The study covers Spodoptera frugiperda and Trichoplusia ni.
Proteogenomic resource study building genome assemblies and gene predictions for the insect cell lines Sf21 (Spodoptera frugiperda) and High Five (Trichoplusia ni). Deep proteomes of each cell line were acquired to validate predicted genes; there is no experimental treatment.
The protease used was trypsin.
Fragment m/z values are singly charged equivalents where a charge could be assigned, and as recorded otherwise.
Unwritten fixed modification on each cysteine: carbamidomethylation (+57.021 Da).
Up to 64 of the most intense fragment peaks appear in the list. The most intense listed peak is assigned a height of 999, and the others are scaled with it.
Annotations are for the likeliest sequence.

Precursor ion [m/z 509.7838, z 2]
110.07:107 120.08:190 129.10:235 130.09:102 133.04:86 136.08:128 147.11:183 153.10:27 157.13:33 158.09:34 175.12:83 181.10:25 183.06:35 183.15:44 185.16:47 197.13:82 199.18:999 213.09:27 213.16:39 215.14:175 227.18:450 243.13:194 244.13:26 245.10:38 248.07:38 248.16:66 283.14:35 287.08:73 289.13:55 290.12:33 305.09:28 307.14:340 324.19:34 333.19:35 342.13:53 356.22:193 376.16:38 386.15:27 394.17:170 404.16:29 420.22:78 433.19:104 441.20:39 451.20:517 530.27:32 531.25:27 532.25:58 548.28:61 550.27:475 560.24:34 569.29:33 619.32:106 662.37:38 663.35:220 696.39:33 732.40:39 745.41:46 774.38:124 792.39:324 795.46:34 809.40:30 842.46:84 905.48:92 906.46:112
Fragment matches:
147.11  y1 +K
307.14  y2 +C
394.17  y3 +S
451.20  y4 +G
550.27  y5 +V
663.35  y6 +I
792.39  y7 +E
905.48  y8 +L
227.18  b2 +LL
356.22  b3 +E
129.10  y1-H2O
130.09  y1-NH3
289.13  y2-H2O
290.12  y2-NH3
376.16  y3-H2O
433.19  y4-H2O
532.25  y5-H2O
774.38  y7-H2O
199.18  a2
185.16  internal IV-CO
213.16  internal IV
215.14  internal LE-CO
243.13  internal LE
248.07  internal SC
287.08  internal GSC-H2O
305.09  internal GSC
404.16  internal VGSC
133.04  imm C(cam)
Possible peptides:
#1 LLEIVGSCK 99%
Modifications: only the fixed ones | Molecular formula: C44H79N11O14S | Theoretical neutral mass: 1017.5529 Da | Mass error: +0.2 ppm | Bonds covered: 8 of 8 | Stretches of unproven order: none